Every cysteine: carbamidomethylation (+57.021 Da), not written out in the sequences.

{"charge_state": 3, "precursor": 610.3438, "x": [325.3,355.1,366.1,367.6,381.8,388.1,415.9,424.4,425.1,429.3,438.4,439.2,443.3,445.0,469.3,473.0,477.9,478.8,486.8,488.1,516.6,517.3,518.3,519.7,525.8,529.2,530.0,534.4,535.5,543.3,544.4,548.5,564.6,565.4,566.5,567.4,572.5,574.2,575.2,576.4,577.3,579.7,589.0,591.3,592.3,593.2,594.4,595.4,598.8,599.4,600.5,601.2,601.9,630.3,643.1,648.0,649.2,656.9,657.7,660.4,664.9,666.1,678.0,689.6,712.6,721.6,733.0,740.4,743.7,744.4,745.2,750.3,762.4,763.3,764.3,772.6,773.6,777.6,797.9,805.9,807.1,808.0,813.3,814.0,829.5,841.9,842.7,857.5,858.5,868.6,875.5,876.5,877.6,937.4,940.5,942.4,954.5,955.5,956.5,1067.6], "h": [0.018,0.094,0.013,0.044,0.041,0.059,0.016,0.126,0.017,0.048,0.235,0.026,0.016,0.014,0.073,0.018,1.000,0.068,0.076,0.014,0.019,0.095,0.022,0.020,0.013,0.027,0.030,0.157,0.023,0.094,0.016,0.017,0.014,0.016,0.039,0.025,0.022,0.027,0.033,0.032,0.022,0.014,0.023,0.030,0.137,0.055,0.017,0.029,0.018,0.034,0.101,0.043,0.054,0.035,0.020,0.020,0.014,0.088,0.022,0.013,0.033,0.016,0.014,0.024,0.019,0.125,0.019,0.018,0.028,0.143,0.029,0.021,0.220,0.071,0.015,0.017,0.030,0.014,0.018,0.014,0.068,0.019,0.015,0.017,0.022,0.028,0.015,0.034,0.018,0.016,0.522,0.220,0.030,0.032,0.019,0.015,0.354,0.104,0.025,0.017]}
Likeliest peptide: LSLHDPVLPLNIEGPSK [99%]
Monoisotopic mass: 1828.0094 Da; Precursor mass error: +0.1 ppm; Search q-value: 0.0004; Protein: phosphoglucomutase (alpha-D-glucose-1,6-bisphosphate-dependent) (KP509_39G013100, A0A8T2PY76); Protein's organism: Ceratopteris richardii
Identified fragments: 388.1: y4; 438.4: b8++; 477.9: y9++; 486.8: b9++; 517.3: y5; 518.3: y5 isotope; 534.4: y10++ or b10-H2O++; 543.3: b10++; 600.5: b11++; 630.3: y6; 656.9: b12++; 721.6: b13++; 744.4: y7; 745.2: y7 isotope; 762.4: b7; 763.3: b7 isotope; 875.5: b8; 876.5: b8 isotope; 954.5: y9; 955.5: y9 isotope

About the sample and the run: The sample was prepared from Ceratopteris richardii. The protease here was trypsin. Tandem mass spectra were obtained on Orbitrap Fusion. The fragment scans are low resolution (about ±0.5 m/z).